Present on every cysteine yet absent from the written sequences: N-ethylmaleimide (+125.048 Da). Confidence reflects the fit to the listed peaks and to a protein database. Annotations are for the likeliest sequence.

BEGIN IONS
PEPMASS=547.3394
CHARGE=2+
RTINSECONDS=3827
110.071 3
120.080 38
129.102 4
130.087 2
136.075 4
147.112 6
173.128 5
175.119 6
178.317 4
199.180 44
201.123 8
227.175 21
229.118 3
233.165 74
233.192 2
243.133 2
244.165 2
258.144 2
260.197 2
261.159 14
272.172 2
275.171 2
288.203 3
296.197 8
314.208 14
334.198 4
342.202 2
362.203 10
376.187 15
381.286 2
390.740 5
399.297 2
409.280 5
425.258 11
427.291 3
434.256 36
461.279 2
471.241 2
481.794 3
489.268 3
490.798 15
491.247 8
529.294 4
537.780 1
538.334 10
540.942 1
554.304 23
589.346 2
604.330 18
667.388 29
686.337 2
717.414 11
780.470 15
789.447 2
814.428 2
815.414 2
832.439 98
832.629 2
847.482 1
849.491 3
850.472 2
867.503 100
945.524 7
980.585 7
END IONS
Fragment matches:
y1 +R	175.119
y2 +L	288.203
y3 +H	425.258
y4 +E	554.304
y5 +I	667.388
y5^2	334.198
y6 +L	780.470
y6^2	390.740
y7 +S	867.503
y7^2	434.256
y8 +L	980.585
y8^2	490.798
b2 +LL	227.175
b3 +S	314.208
b4 +L	427.291
y7-H2O	849.491
y7-NH3	850.472
y8-H2O^2	481.794
b3-H2O	296.197
b4-H2O	409.280
a2	199.180
a4	399.297
prec-H2O^2	538.334
int. LS-CO	173.128
int. LS	201.123
int. IE	243.133
imm H	110.071
Candidate: LLSLIEHLR (0.99)
PTMs: none | Error: -1.2 ppm | Cleavages seen: 8 of 8

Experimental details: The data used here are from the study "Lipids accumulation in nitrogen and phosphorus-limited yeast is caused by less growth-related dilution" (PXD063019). Species in the dataset: Yarrowia lipolytica and Rhodotorula toruloides. Sample conditions: strain: IFO0880; material: cells; method: label-free data-dependent acquisition, Orbitrap Fusion Lumos. The proteins underwent trypsin digestion. Tandem mass spectra were obtained by HCD.